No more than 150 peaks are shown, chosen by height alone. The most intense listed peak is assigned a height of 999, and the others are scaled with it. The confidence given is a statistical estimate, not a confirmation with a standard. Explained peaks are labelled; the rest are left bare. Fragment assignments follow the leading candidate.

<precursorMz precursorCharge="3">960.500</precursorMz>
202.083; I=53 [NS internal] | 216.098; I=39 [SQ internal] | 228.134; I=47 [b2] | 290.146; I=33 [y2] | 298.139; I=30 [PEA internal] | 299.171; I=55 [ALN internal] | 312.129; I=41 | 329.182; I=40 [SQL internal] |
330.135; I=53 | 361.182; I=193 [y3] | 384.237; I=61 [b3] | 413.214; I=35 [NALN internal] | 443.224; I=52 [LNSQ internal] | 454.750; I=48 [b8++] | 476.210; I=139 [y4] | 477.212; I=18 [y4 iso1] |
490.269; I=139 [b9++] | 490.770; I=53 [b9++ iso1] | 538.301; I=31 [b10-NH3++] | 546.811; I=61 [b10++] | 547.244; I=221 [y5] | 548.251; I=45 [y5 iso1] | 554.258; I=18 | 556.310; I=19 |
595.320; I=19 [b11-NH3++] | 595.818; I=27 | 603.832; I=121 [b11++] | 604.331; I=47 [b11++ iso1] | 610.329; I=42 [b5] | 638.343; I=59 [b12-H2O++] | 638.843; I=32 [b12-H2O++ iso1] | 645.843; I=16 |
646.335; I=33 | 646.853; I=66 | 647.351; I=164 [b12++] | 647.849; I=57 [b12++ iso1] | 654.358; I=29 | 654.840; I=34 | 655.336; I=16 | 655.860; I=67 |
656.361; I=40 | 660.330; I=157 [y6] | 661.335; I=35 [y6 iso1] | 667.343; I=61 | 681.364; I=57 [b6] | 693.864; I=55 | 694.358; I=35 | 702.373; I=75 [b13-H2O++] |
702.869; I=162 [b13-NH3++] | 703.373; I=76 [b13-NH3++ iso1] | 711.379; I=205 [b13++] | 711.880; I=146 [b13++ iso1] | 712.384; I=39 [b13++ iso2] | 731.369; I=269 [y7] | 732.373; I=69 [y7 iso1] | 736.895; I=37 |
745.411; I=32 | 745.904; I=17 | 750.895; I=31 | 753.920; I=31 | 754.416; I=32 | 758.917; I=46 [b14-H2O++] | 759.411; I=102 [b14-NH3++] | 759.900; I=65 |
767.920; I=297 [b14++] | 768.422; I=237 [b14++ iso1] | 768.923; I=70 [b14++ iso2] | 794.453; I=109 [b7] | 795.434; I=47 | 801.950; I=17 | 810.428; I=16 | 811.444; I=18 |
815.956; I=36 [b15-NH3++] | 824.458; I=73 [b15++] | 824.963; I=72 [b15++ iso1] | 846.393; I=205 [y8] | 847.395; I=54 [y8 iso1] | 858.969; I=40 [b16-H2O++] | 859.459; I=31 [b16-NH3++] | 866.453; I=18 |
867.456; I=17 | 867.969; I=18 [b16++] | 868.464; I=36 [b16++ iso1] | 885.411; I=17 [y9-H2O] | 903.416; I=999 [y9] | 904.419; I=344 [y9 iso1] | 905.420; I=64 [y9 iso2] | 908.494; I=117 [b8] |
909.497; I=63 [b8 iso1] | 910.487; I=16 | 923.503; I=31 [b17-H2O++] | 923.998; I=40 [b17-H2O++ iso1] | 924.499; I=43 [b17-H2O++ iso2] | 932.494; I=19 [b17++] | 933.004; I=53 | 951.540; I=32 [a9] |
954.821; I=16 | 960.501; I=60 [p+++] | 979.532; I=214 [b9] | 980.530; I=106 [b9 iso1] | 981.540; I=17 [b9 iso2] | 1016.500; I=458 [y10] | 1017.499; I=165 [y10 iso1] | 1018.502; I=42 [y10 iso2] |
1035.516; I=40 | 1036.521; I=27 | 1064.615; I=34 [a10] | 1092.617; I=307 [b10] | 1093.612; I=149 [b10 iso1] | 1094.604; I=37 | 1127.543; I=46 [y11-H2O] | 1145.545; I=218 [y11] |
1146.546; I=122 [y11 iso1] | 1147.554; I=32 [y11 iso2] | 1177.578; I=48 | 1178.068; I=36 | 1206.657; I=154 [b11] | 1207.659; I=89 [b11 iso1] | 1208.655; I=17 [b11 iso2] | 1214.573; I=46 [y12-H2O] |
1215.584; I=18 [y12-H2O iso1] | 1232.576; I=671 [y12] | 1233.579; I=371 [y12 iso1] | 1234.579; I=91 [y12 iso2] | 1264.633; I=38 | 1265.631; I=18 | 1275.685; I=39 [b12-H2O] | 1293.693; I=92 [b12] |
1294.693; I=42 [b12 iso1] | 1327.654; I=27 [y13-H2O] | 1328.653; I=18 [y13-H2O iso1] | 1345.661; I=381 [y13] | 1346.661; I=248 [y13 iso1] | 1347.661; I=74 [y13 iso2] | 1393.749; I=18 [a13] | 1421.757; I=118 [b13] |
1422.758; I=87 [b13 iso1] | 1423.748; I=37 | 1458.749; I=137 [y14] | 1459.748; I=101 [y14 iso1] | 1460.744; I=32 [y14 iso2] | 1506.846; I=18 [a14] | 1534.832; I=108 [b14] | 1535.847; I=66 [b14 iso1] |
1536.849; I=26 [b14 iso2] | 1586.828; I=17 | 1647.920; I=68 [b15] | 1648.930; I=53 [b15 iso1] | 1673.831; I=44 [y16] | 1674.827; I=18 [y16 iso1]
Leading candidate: LNRPEALNALNSQLLSELGDALADADR [very strong, 99%]
Formula: C121H203N37O44
Calculated monoisotopic mass: 2878.4785 Da
Cleavages seen: 23 of 26
Species: Paracoccus denitrificans
Precursor neutral mass: 2878.478 Da
Residues whose order the peaks leave open: L1-N2, P4-E5, D26-R27

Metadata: Organism(s): Paracoccus denitrificans SD1. The sample: material: cells. Digestion: trypsin. Spectra were recorded on Orbitrap Exploris 480 using HCD fragmentation.